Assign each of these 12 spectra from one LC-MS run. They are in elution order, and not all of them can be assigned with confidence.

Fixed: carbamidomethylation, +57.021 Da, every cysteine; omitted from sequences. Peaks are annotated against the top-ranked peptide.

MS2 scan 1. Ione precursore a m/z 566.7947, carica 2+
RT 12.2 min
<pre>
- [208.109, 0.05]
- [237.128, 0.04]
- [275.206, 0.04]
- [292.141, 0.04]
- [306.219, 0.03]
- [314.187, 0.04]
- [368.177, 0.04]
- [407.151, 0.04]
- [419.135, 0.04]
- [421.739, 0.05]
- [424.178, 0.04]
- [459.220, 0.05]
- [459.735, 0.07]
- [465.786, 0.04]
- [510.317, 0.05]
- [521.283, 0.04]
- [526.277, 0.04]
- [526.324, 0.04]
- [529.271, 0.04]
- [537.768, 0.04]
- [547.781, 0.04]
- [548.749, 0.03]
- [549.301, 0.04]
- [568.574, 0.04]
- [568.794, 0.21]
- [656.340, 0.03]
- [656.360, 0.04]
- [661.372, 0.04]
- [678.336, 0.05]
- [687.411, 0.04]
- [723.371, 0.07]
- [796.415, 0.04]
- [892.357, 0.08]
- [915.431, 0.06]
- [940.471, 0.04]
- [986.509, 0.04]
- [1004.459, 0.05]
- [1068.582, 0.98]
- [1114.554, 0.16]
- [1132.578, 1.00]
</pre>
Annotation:
- 656.360: b6+
- 915.431: b9+
- 459.220: y5-H2O+
- 1132.578: parent+
Candidates:
* RPLAAM(ox)SDGAK, 60%
* anything else, 40%

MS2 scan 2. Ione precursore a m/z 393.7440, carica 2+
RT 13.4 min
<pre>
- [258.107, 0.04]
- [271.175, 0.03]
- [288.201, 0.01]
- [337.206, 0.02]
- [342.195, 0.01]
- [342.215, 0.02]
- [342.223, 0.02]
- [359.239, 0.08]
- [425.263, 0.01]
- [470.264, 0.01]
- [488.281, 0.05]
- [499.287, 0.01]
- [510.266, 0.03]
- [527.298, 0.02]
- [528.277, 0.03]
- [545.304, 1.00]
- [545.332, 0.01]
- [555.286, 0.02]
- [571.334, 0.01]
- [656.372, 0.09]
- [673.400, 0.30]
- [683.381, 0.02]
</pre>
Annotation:
- 288.201: y2+
- 359.239: y3+
- 488.281: y4+
- 545.304: y5+
- 673.400: y6+
- 337.206: y6++
- 499.287: b5+
- 271.175: y2-NH3+
- 342.215: y3-NH3+
- 527.298: y5-H2O+
- 528.277: y5-NH3+
- 656.372: y6-NH3+
- 258.107: internal GEA
Candidates:
* IKGEALR, 99%
PTMs: none | Theoretical neutral mass: 785.4759 Da | Bond coverage: 5 of 6 | Taxon: Caulobacter vibrioides

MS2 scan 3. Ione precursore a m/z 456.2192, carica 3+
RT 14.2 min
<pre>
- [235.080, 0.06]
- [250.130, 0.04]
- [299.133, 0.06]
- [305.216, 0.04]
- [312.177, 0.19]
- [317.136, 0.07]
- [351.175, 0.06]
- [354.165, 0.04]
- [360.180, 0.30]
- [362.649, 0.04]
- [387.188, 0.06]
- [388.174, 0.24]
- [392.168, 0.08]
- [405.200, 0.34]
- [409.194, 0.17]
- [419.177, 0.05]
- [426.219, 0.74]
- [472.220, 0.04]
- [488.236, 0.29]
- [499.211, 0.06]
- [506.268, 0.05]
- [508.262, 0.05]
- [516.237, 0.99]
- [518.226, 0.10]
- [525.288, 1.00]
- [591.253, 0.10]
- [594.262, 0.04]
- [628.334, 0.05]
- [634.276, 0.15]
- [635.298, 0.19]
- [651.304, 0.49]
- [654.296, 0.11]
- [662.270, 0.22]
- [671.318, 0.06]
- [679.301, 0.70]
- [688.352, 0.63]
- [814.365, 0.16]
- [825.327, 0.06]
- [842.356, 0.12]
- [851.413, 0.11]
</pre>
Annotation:
- 312.177: y2+
- 426.219: y3+
- 525.288: y4+
- 688.352: y5+
- 851.413: y6+
- 317.136: b2+
- 388.174: b3+
- 516.237: b4+
- 679.301: b5+
- 842.356: b6+
- 409.194: y3-NH3+
- 508.262: y4-NH3+
- 671.318: y5-NH3+
- 299.133: b2-H2O+
- 499.211: b4-NH3+
- 662.270: b5-NH3+
- 825.327: b6-NH3+
- 360.180: a3+
- 488.236: a4+
- 651.304: a5+
- 814.365: a6+
- 351.175: internal VNH
Candidates:
* RCAQYYVNHR, 99%
PTMs: only the fixed ones | Theoretical neutral mass: 1365.6360 Da | Bond coverage: 7 of 9 | Taxon: Caulobacter vibrioides

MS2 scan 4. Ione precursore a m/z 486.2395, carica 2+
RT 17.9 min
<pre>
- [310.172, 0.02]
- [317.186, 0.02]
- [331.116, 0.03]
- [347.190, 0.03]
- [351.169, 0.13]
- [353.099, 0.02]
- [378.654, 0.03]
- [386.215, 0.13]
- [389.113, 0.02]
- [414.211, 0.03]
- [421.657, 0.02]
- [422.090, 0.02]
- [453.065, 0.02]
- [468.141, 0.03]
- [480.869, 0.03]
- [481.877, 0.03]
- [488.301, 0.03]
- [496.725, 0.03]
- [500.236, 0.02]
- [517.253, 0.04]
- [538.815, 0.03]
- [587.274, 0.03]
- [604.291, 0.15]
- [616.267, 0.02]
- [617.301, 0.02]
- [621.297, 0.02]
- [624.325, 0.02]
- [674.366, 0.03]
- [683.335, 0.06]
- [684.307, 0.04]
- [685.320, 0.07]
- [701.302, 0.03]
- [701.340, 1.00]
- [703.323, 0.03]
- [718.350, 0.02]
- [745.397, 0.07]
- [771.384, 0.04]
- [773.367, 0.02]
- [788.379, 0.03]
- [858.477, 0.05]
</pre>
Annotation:
- 386.215: y3+
- 517.253: y4+
- 604.291: y5+
- 701.340: y6+
- 351.169: y6++
- 500.236: y4-NH3+
- 683.335: y6-H2O+
- 684.307: y6-NH3+
Candidates:
* AGAAPSMPNR, 90%
PTMs: none | Theoretical neutral mass: 970.4654 Da | Bond coverage: 4 of 9 | Taxon: Caulobacter vibrioides

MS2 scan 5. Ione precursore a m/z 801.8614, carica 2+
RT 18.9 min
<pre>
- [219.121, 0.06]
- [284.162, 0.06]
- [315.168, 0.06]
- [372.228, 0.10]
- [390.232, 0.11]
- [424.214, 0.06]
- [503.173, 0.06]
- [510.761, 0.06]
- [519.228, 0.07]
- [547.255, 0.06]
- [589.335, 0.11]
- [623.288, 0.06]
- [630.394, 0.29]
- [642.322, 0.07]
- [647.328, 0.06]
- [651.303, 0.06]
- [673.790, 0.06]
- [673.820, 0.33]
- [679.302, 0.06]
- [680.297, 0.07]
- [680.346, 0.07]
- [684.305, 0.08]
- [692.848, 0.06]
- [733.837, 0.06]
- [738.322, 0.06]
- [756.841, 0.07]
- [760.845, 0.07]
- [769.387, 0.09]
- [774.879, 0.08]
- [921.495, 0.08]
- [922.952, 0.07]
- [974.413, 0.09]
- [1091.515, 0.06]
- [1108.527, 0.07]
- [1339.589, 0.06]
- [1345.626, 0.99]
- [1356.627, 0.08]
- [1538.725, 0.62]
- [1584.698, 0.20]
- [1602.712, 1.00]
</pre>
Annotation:
- 390.232: y3+
- 589.335: y5+
- 1108.527: y9+
- 1356.627: y11+
- 372.228: y3-H2O+
- 424.214: y7-H2O++
- 1091.515: y9-NH3+
- 1339.589: y11-NH3+
- 284.162: b3-CH4SO+
- 1602.712: parent+
Candidates:
* M(ox)VTM(ox)QDFEQAKDK, 90%
PTMs: oxidation on M1 and oxidation on M4 | Theoretical neutral mass: 1601.7065 Da | Bond coverage: 4 of 12 | Taxon: Caulobacter vibrioides

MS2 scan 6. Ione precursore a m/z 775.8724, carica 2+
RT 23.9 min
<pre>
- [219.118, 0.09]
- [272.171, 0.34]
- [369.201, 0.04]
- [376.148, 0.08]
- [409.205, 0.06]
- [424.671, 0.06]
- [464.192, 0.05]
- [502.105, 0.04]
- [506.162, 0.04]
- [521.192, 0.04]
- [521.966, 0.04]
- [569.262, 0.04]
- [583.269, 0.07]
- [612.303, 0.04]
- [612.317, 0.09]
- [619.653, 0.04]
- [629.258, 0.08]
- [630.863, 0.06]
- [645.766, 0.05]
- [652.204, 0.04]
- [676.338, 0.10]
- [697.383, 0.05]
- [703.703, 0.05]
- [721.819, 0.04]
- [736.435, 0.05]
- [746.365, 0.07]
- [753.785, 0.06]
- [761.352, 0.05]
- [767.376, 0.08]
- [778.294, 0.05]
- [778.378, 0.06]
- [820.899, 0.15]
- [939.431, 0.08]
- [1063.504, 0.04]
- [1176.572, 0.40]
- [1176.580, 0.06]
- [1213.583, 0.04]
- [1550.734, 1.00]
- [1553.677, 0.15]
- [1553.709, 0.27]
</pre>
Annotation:
- 272.171: y2+
- 612.303: y6+
- 1213.583: y13+
- 629.258: b6+
- 939.431: b10+
- 464.192: b5-H2O+
Candidates:
* EAHGSFGGPVPGADPR, 90%
PTMs: none | Theoretical neutral mass: 1549.7274 Da | Bond coverage: 4 of 15 | Taxon: Caulobacter vibrioides

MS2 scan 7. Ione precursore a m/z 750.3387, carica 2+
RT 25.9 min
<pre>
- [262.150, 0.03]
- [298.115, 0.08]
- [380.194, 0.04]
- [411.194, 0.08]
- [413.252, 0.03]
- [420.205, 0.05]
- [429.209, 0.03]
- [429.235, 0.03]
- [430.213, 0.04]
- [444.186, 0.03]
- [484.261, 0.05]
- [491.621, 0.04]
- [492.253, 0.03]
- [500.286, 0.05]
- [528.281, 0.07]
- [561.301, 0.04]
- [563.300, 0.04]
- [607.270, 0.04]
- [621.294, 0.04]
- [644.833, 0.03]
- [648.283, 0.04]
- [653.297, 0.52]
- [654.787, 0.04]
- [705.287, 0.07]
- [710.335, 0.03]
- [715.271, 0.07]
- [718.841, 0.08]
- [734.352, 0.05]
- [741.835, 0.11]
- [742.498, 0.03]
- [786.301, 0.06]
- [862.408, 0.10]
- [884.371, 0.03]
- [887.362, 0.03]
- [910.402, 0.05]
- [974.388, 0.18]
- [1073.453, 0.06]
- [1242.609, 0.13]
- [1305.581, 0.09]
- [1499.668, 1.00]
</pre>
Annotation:
- 262.150: y2+
- 561.301: y5+
- 862.408: y7+
- 1305.581: y12+
- 653.297: y12++
- 420.205: b5+
- 741.835: parent-NH3++
- 1499.668: parent+
Candidates:
* GHPGAAM(ox)WDDAISR, 90%
PTMs: oxidation on M7 | Theoretical neutral mass: 1498.6623 Da | Bond coverage: 5 of 13 | Taxon: Caulobacter vibrioides

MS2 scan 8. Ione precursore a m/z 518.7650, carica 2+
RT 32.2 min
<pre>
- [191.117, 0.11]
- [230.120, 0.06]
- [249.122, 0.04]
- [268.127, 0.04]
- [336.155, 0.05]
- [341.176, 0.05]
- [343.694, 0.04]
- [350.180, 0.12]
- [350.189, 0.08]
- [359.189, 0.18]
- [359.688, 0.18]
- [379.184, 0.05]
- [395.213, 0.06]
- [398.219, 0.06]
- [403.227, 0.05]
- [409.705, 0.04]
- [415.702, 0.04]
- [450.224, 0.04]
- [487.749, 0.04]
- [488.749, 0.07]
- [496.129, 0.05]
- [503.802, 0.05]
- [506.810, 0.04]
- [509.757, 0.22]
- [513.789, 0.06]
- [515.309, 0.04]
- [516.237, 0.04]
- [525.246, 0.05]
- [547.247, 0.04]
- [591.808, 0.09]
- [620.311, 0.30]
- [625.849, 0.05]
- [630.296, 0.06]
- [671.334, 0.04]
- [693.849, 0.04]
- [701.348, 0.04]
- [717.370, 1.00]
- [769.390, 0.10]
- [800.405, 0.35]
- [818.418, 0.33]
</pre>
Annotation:
- 620.311: y5+
- 717.370: y6+
- 359.189: y6++
- 818.418: y7+
- 350.180: y6-H2O++
- 800.405: y7-H2O+
- 191.117: a2+
- 509.757: parent-H2O++
- 249.122: internal FT
Candidates:
* AFTPTSWAR, 90%
PTMs: none | Theoretical neutral mass: 1035.5138 Da | Bond coverage: 3 of 8 | Taxon: Caulobacter vibrioides

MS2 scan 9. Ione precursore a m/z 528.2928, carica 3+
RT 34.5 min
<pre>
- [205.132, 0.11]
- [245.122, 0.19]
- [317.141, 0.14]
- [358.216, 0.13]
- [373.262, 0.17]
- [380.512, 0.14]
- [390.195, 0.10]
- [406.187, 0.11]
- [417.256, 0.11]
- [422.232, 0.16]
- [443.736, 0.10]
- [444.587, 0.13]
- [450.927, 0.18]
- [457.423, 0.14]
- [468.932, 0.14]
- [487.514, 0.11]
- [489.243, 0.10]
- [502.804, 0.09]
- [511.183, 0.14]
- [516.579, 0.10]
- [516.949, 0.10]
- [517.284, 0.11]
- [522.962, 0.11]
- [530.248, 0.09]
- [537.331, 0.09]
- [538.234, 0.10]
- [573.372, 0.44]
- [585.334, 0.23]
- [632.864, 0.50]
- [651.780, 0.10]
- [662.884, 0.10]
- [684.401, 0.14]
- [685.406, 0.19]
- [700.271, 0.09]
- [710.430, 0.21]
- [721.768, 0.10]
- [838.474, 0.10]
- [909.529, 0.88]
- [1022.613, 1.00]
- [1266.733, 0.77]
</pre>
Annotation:
- 373.262: y3+
- 573.372: y5+
- 710.430: y6+
- 838.474: y7+
- 909.529: y8+
- 1022.613: y9+
- 585.334: y10++
- 1266.733: y11+
- 684.401: y12++
- 317.141: b3+
- 502.804: y9-H2O++
Candidates:
* TNTPFLAQHSLVVR, 99%
PTMs: none | Theoretical neutral mass: 1581.8627 Da | Bond coverage: 9 of 13 | Taxon: Caulobacter vibrioides

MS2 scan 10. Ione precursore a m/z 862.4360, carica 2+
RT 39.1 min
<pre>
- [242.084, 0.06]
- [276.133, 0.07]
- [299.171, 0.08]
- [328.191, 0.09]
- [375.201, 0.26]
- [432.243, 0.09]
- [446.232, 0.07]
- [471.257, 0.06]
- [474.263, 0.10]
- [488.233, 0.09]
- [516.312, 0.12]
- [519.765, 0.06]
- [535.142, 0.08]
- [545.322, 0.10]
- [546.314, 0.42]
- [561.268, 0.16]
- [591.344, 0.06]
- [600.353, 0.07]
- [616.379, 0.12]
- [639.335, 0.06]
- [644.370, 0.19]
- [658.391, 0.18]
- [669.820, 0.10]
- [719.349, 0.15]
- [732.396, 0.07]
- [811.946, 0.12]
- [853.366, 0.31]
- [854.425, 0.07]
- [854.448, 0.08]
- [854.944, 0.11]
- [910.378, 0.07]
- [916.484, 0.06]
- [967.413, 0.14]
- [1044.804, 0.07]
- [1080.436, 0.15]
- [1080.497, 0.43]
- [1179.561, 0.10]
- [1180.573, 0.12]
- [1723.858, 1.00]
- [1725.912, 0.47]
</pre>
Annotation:
- 375.201: y3+
- 561.268: y5+
- 853.366: y7+
- 967.413: y8+
- 1080.497: y9+
- 1179.561: y10+
- 644.370: b6+
- 719.349: y12-NH3++
- 616.379: a6+
- 1723.858: parent+
- 299.171: internal AVQ
- 1180.573: y10+ isotope
Candidates:
* VAVQFVLNYEEGAER, 90%
PTMs: none | Theoretical neutral mass: 1722.8577 Da | Bond coverage: 6 of 14 | Taxon: Caulobacter vibrioides

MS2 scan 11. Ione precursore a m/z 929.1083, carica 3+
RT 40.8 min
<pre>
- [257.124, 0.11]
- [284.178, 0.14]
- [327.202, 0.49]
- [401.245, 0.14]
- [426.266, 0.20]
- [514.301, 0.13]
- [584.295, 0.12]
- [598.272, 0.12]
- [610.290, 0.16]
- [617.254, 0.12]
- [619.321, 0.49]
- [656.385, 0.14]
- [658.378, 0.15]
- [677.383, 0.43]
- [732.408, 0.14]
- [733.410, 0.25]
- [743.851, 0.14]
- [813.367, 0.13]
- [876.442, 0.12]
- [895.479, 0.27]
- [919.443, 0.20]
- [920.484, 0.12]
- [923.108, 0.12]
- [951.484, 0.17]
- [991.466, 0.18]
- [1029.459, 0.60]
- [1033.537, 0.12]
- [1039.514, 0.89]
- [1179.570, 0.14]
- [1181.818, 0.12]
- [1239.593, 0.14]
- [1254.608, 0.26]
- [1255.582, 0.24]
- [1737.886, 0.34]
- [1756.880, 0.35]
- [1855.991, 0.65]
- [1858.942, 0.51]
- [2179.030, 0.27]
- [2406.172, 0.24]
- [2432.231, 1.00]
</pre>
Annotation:
- 619.321: y5+
- 732.408: y6+
- 895.479: y7+
- 1039.514: y9+
- 1255.582: y11+
- 1756.880: y15+
- 1029.459: b10+
- 991.466: y18-NH3++
- 923.108: parent-H2O+++
Candidates:
* LAIMDQDGANPQYLTDGSYIVM(ox)TPR, 90%
PTMs: oxidation on M22 | Theoretical neutral mass: 2784.3099 Da | Bond coverage: 6 of 24 | Taxon: Caulobacter vibrioides

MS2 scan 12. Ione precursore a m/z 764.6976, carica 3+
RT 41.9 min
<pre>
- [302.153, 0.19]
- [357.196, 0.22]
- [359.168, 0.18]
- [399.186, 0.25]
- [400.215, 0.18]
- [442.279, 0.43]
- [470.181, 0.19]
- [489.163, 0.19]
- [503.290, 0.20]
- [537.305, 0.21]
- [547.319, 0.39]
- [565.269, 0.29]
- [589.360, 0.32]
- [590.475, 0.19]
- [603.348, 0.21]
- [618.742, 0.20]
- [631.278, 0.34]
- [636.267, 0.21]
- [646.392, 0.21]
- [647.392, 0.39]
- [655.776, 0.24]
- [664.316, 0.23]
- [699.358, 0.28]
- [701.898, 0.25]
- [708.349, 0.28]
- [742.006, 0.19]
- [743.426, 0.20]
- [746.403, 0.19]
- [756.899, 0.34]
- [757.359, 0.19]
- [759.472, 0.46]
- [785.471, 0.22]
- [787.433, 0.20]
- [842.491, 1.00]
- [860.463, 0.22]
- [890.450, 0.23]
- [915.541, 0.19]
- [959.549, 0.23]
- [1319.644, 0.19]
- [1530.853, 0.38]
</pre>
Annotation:
- 442.279: y4+
- 785.471: y7+
- 842.491: y8+
- 357.196: b4-H2O+
Candidates:
* GFAVAGCEPDEM(ox)GIGPVFAVPR, 60%
* anything else, 40%

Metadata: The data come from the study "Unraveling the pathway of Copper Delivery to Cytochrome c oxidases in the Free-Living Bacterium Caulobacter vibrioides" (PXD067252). The material is from Caulobacter vibrioides NA1000. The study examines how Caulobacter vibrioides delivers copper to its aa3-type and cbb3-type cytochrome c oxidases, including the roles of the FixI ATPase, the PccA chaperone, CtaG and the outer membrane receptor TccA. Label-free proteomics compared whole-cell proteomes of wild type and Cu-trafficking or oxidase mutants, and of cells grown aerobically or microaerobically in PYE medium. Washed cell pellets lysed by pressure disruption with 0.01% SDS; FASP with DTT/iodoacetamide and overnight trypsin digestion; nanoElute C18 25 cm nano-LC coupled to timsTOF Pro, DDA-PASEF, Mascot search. Recorded for this sample: strain: NA1000; material: whole cells. The protease used was trypsin. MS instrument: timsTOF Pro.